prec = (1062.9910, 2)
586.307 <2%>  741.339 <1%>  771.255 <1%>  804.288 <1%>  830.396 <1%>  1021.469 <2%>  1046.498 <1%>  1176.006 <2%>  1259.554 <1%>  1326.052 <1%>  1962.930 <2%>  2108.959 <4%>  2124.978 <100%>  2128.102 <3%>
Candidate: YTHLSC(+57.02)DKVFC(+57.02)QPWQR (prob. 60%) / anything else (prob. 40%)
Identified fragments:
y4	586.31
y7	1021.47
parent	2124.98

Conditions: Derived from Homo sapiens. Enzymatic digestion was performed using trypsin. The peptides were measured on timsTOF Pro. The peak lists were processed by MaxQuant, which moves fragments of known charge to their 1+ m/z.